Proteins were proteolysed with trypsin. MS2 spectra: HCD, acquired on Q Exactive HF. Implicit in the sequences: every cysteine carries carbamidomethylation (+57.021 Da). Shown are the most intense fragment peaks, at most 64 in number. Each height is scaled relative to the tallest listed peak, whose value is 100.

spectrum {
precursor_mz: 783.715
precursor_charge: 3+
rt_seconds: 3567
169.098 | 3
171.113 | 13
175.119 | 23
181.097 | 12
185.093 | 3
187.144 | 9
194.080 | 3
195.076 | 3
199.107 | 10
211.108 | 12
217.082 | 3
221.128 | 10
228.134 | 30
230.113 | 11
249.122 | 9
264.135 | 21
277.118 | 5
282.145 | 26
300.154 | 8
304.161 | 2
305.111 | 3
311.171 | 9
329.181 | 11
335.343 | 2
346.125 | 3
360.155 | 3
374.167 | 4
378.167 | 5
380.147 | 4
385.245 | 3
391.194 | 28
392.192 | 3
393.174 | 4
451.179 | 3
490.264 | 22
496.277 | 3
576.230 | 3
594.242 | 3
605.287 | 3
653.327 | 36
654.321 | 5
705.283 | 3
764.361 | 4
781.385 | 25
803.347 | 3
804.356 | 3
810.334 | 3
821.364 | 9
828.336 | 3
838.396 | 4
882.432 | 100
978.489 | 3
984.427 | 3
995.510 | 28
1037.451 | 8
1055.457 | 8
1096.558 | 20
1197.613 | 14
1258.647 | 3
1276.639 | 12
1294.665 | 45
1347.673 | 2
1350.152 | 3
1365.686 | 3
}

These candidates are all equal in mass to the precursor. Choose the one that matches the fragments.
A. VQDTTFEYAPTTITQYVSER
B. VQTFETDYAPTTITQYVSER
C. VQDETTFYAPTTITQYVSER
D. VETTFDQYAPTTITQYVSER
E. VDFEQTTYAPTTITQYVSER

The answer is B. b and y ions with a match: 16 for A, 18 for B, 16 for C, 15 for D and 15 for E.

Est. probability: 0.99
Peak annotations:
y1+	175.12
y2+	304.16
y3+	391.19
y4+	490.26
y5+	653.33
y6+	781.39
y7+	882.43
y8+	995.51
y9+	1096.56
y10+	1197.61
y11+	1294.67
y12+	1365.69
b2+	228.13
b3+	329.18
b5+	605.29
b7+	821.36
b8+	984.43
b9+	1055.46
y3-NH3+	374.17
y6-NH3+	764.36
y8-NH3+	978.49
y11-H2O+	1276.64
y12-H2O+	1347.67
b2-NH3+	211.11
b3-H2O+	311.17
b7-H2O+	803.35
b7-NH3+	804.36
b9-H2O+	1037.45
internal-AP	169.10
internal-PT-CO	171.11
internal-PT-H2O	181.10
internal-PT	199.11
internal-TD	217.08
internal-TF-CO	221.13
internal-QT	230.11
internal-TF	249.12
internal-FE	277.12
internal-PTT-H2O	282.15
internal-PTT	300.15
internal-ETD	346.13
internal-TFE-H2O	360.16
internal-TFE	378.17
internal-TDY	380.15
internal-TQY	393.17
internal-TDYA	451.18